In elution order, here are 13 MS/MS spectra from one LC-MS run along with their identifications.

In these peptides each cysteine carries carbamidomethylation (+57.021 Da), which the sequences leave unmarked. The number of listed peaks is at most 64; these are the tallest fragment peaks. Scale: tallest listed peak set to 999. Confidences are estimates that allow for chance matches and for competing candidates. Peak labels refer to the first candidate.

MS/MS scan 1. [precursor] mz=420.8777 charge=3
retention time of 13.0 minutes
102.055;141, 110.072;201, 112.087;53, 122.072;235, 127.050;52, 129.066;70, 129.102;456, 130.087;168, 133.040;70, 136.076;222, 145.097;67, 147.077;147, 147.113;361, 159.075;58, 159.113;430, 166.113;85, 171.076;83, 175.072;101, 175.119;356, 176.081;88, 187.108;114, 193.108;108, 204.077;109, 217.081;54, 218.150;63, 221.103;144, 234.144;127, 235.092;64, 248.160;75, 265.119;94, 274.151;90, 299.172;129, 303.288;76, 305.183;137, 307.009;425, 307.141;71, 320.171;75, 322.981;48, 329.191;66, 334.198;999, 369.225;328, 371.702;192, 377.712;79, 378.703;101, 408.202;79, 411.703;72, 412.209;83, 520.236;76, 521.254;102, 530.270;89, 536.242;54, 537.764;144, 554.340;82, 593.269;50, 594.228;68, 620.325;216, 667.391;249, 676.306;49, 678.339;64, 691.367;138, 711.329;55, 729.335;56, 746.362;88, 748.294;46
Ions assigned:
* 175.119 = y1
* 678.339 = y6
* 408.202 = y7^2
* 537.764 = y10^2
* 187.108 = b2
* 159.113 = a2
* 110.072 = H immonium
* 112.087 = R-17 immonium
Proposed peptide: SVTSAHSHAAHR
Confidence in the match: 0.90

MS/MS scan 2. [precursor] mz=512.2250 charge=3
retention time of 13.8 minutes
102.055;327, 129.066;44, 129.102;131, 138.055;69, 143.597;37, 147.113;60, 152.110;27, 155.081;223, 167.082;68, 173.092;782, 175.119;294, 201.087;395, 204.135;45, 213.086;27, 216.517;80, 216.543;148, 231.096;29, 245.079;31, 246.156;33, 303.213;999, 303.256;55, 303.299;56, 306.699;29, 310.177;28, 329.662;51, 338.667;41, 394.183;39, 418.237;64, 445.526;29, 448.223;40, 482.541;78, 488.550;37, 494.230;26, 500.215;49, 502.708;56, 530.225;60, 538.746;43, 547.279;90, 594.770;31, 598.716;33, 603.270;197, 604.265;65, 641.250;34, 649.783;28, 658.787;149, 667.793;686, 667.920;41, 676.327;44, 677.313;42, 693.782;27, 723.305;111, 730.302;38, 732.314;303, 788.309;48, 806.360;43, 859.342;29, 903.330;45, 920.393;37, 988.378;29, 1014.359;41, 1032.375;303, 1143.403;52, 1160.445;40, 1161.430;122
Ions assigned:
* 175.119 = y1
* 303.213 = y2
* 152.110 = y2^2
* 418.237 = y3
* 547.279 = y4
* 676.327 = y5
* 338.667 = y5^2
* 920.393 = y7
* 538.746 = y8^2
* 603.270 = y9^2
* 667.793 = y10^2
* 732.314 = y11^2
* 201.087 = b2
* 730.302 = b6
* 859.342 = b7
* 988.378 = b8
* 143.597 = y2-17^2
* 329.662 = y5-18^2
* 394.183 = y6-18^2
* 658.787 = y10-18^2
* 723.305 = y11-18^2
* 173.092 = a2
* 102.055 = E immonium
Proposed peptide: AEEERDEEEDKR
Confidence in the match: 0.99

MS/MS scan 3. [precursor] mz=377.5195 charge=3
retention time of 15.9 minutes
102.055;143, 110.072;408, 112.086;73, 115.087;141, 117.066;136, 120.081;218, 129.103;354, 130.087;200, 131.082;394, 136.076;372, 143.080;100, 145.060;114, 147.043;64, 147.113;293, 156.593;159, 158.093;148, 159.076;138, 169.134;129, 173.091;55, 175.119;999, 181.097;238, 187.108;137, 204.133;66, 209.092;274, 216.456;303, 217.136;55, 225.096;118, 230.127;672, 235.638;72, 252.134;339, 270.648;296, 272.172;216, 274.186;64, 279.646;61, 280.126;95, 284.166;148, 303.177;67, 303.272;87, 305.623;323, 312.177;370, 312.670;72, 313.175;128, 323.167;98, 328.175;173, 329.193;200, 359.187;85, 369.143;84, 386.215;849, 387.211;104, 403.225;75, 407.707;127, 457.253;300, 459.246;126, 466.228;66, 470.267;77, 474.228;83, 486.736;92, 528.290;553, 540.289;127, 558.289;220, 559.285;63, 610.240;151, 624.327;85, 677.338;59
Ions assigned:
* 175.119 = y1
* 312.177 = y2
* 156.593 = y2^2
* 459.246 = y3
* 230.127 = y3^2
* 159.076 = b2
* 158.093 = y1-17
* 131.082 = a2
* 110.072 = H immonium
* 112.086 = R-17 immonium
* 120.081 = F immonium
Proposed peptide: TGGQRGDFHR
Confidence in the match: 0.85

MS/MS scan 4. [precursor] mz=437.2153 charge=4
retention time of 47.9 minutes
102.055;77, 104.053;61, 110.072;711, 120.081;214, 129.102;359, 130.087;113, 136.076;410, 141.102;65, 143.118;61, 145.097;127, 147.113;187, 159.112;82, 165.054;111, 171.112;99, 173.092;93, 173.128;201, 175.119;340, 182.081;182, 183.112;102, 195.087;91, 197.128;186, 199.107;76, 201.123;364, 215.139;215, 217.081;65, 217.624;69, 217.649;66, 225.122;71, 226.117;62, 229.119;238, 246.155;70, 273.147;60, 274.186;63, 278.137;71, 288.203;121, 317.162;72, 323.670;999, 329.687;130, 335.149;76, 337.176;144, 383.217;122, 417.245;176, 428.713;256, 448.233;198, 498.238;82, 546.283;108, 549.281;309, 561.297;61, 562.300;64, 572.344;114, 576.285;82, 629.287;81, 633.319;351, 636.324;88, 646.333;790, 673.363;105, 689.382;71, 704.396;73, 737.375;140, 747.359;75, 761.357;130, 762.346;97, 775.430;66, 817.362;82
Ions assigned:
* 175.119 = y1
* 246.155 = y2
* 383.217 = y3
* 498.238 = y4
* 629.287 = y5
* 817.362 = y7
* 195.087 = b2
* 278.137 = b5-18^2
* 104.053 = M immonium
* 110.072 = H immonium
* 136.076 = Y immonium
Proposed peptide: HGSKYLATASTMDHAR
Confidence in the match: 0.90

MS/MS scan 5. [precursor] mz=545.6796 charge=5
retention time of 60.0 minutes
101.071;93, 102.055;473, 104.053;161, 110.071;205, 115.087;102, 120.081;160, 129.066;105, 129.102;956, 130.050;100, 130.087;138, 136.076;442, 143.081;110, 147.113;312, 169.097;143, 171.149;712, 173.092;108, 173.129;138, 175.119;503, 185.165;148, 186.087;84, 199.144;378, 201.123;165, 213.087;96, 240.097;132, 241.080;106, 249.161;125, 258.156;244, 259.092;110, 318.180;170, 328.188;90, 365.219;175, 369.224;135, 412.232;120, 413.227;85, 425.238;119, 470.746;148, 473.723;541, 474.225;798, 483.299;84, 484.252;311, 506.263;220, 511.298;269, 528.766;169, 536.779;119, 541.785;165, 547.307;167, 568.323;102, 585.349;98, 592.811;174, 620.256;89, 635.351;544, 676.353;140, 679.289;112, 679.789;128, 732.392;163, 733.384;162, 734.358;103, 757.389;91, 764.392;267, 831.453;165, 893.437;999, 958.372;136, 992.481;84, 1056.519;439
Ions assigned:
* 147.113 = y1
* 547.307 = y5
* 676.353 = y6
* 1056.519 = y10
* 528.766 = y10^2
* 592.811 = y11^2
* 757.389 = y14^2
* 258.156 = b2
* 412.232 = b4
* 511.298 = b5
* 568.323 = b6
* 413.227 = b8^2
* 470.746 = b9^2
* 506.263 = b10^2
* 541.785 = b11^2
* 129.102 = y1-18
* 130.087 = y1-17
* 102.055 = E immonium
Proposed peptide: RTPGVGKEDAAEETVKPGPEEGTLEK
Confidence in the match: 0.99

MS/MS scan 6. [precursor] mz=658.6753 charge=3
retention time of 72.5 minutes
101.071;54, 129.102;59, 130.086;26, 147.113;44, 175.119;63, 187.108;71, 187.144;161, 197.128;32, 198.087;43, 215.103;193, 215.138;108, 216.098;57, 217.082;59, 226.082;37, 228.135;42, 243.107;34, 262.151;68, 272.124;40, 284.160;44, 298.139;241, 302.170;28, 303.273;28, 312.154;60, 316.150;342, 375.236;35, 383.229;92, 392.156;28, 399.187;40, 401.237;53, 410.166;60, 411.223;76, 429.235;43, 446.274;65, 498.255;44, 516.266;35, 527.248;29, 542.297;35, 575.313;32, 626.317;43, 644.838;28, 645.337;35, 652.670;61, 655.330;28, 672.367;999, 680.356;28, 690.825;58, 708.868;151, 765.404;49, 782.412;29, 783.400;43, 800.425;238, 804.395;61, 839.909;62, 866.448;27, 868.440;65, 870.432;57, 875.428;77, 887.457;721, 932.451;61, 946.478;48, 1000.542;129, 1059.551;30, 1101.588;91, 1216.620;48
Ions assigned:
* 147.113 = y1
* 946.478 = y8
* 1059.551 = y9
* 644.838 = y11^2
* 680.356 = y12^2
* 708.868 = y13^2
* 765.404 = y14^2
* 866.448 = y16^2
* 243.107 = b2
* 129.102 = y1-18
* 130.086 = y1-17
* 226.082 = b2-17
* 101.071 = a1
* 652.670 = precursor-18^3
* 645.337 = y11^2 M+1
Proposed peptide: QNTTLGATQLSERPACVK
Confidence in the match: 0.90
Probable co-eluting peptide: VDTLSQPEALSR/2 at m/z 658.35, with y1 175.119, b2 215.103, y2 262.151, b3 316.150, y3 375.236, b4 429.235, y4 446.274, b5 516.266, y5 575.313, y6 672.367, y7 800.425, y8 887.457, y9 1000.542, y10 1101.588, y11 1216.620

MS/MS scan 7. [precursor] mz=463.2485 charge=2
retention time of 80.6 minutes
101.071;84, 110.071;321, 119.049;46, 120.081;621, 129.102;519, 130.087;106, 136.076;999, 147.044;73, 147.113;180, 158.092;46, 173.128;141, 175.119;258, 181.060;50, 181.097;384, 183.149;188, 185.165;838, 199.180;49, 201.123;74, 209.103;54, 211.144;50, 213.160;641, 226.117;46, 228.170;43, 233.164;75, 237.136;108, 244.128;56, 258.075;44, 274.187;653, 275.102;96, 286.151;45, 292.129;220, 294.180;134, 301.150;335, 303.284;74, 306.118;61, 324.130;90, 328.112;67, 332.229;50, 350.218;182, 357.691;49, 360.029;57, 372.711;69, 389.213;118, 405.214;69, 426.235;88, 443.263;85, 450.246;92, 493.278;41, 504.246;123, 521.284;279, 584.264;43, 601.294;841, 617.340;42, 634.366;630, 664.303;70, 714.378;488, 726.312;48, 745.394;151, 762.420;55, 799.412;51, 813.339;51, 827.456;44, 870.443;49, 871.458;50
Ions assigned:
* 175.119 = y1
* 450.246 = y3
* 521.284 = y4
* 634.366 = y5
* 762.420 = y6
* 292.129 = b2
* 405.214 = b3
* 158.092 = y1-17
* 286.151 = y2-17
* 617.340 = y5-17
* 745.394 = y6-17
* 275.102 = b2-17
* 101.071 = Q immonium
* 120.081 = F immonium
* 136.076 = Y immonium
Proposed peptide: YQLAFQR
Confidence in the match: 0.99
Probable co-eluting peptide: VILPDDVR/2 at m/z 463.77, with b2 213.160, y2 274.187, y3 389.213, y5 601.294, y6 714.378, y7 827.456

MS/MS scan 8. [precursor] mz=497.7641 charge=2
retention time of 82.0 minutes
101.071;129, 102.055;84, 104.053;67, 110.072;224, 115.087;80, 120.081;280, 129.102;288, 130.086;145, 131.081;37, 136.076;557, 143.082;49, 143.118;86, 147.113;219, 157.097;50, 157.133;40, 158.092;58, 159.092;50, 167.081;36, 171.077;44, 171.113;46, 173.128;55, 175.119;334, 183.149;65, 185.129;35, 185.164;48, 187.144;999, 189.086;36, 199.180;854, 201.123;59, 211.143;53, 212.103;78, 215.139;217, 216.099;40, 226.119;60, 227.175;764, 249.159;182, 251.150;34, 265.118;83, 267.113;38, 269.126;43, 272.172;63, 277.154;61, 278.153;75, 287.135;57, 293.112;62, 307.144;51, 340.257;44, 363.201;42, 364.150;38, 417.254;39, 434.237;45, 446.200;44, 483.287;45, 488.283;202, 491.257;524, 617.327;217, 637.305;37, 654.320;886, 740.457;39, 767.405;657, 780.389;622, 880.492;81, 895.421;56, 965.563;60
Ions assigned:
* 175.119 = y1
* 488.283 = y4
* 617.327 = y5
* 780.389 = y6
* 215.139 = b2
* 158.092 = y1-17
* 287.135 = y2-17
* 187.144 = a2
* 364.150 = internal-YEA
* 102.055 = E immonium
* 136.076 = Y immonium
Proposed peptide: TLYEALER
Confidence in the match: 0.99

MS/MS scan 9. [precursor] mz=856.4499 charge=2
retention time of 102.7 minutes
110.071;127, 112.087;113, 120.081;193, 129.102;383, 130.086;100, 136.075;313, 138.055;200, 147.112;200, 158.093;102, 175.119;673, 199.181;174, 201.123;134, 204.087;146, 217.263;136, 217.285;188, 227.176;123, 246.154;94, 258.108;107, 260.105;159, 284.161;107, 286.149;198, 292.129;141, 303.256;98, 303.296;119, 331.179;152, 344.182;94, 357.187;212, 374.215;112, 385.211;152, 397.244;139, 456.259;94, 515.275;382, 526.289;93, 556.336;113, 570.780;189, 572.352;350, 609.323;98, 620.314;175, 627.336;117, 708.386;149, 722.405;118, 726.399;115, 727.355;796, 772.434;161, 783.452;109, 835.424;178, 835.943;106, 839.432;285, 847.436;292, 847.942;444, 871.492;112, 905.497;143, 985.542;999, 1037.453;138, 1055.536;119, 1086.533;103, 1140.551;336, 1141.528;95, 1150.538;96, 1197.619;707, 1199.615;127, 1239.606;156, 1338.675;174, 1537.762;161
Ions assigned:
* 175.119 = y1
* 246.154 = y2
* 374.215 = y4
* 572.352 = y6
* 772.434 = y8
* 871.492 = y9
* 985.542 = y10
* 1197.619 = y12
* 260.105 = b3
* 515.275 = b5
* 727.355 = b7
* 1140.551 = b11
* 570.780 = b11^2
* 1239.606 = b12
* 620.314 = b12^2
* 1338.675 = b13
* 1537.762 = b16
* 158.093 = y1-17
* 286.149 = y3-17
* 357.187 = y4-17
* 456.259 = y5-17
* 847.436 = precursor-18^2
* 847.942 = precursor-17^2
* 112.087 = R-17 immonium
Proposed peptide: MAGVRPDNVAEVVAGAR
Confidence in the match: 0.99

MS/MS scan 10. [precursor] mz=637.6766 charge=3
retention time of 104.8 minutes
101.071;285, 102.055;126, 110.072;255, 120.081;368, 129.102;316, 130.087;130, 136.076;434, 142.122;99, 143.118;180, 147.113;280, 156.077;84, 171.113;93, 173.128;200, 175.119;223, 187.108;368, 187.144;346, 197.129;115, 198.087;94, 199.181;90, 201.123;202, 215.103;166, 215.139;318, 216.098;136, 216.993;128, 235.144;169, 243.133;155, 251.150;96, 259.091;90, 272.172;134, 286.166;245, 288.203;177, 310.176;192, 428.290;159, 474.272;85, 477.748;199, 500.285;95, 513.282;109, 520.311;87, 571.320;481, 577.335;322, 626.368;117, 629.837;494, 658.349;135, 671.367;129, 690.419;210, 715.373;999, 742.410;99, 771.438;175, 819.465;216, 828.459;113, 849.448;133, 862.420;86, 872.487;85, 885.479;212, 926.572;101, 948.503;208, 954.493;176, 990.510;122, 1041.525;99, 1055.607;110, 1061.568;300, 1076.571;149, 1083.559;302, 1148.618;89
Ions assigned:
* 175.119 = y1
* 288.203 = y2
* 474.272 = y4
* 571.320 = y5
* 286.166 = y5^2
* 658.349 = y6
* 715.373 = y7
* 828.459 = y8
* 885.479 = y9
* 513.282 = b4
* 626.368 = b5
* 1083.559 = b10
* 235.144 = a2
* 101.071 = Q immonium
* 102.055 = E immonium
* 110.072 = H immonium
* 136.076 = Y immonium
Proposed peptide: YVLHIQGSQGIGSPGEIR
Confidence in the match: 0.99

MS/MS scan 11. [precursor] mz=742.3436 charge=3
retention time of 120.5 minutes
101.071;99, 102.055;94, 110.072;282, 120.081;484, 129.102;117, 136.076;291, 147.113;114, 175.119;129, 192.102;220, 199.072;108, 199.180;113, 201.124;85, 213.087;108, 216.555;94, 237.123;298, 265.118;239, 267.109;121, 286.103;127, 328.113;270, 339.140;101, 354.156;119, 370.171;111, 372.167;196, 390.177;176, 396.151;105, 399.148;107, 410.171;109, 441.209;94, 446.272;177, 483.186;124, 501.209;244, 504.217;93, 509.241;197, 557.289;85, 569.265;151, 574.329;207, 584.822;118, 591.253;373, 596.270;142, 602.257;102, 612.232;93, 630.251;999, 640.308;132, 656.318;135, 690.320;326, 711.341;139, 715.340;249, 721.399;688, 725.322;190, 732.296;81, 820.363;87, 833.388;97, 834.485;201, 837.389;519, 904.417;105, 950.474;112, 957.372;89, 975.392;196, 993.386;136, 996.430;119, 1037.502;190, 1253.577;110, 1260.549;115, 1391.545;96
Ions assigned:
* 175.119 = y1
* 446.272 = y4
* 574.329 = y5
* 721.399 = y6
* 834.485 = y7
* 732.296 = b7
* 410.171 = b8^2
* 993.386 = b10
* 1391.545 = b14
* 328.113 = internal-PDD
* 501.209 = internal-AHEY
* 101.071 = Q immonium
* 102.055 = E immonium
* 110.072 = H immonium
* 120.081 = F immonium
* 136.076 = Y immonium
Proposed peptide: SGSAHEYSSSPDDAIFQSLAR
Confidence in the match: 0.90

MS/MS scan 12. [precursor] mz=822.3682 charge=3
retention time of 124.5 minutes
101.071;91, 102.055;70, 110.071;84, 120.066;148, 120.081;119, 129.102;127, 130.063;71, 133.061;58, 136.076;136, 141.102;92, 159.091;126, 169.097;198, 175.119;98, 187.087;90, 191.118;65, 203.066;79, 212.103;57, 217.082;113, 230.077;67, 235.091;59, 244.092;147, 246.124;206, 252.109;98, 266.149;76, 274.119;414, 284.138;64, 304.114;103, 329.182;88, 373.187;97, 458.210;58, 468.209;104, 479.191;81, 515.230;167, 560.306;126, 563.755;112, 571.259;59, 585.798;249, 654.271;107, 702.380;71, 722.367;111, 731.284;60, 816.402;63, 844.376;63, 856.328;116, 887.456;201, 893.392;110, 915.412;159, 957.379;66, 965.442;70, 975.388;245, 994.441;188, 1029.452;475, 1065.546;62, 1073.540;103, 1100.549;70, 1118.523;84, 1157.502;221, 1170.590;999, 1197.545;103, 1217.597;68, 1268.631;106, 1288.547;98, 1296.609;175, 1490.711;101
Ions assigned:
* 120.066 = y1
* 235.091 = y2
* 975.388 = y10
* 965.442 = y19^2
* 274.119 = b2
* 373.187 = b3
* 1490.711 = b13
* 102.055 = y1-18
* 217.082 = y2-18
* 304.114 = y3-18
* 957.379 = y10-18
* 246.124 = a2
* 266.149 = internal-APP
* 468.209 = internal-PPASD
* 101.071 = Q immonium
* 110.071 = H immonium
* 136.076 = Y immonium
* 159.091 = W immonium
Proposed peptide: SWVYSPLHYSAQAPPASDGESDT
Confidence in the match: 0.90
Probable co-eluting peptide: RGNAGDCLANPAVPWGQGVEIER/3 at m/z 822.74, with y1 175.119, b6 571.259, y6 702.380, b7 731.284, b8 844.376, y8 887.456, b9 915.412, b10 1029.452, y9 1073.540, y10 1170.590, b12 1197.545, b13 1296.609

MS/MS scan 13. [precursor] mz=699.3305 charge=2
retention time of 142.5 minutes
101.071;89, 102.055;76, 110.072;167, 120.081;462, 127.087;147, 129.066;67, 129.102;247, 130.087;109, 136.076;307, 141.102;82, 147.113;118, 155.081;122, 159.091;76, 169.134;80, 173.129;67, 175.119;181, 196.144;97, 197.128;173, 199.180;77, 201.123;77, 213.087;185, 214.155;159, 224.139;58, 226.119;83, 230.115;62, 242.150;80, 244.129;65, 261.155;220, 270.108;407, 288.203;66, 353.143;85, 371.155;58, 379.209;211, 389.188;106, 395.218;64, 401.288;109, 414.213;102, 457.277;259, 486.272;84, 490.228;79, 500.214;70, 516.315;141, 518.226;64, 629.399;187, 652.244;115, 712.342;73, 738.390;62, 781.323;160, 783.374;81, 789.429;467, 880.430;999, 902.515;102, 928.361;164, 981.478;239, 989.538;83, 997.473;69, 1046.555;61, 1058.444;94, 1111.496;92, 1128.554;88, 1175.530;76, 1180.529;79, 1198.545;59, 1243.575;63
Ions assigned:
* 175.119 = y1
* 379.209 = y3
* 712.342 = y6
* 783.374 = y7
* 880.430 = y8
* 981.478 = y9
* 1128.554 = y10
* 1243.575 = y11
* 155.081 = b2
* 270.108 = b3
* 518.226 = b5
* 500.214 = b5-18
* 127.087 = a2
* 490.228 = a5
* 120.081 = F immonium
Proposed peptide: GPDFTPAFADFGR
Confidence in the match: 0.99

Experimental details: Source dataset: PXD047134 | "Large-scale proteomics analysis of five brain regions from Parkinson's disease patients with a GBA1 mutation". This one is from Homo sapiens. Non-targeted proteomics of post-mortem brain tissue from Parkinson's disease patients with a GBA1 mutation, idiopathic Parkinson's disease patients and matched controls. The study asks how protein levels and pathways differ between these groups across five brain regions. Recorded for this sample: material: brain tissue; clinical group: idiopathic Parkinson's disease. The proteins had been digested by trypsin. Precursors were fragmented using HCD; instrument: Q Exactive HF.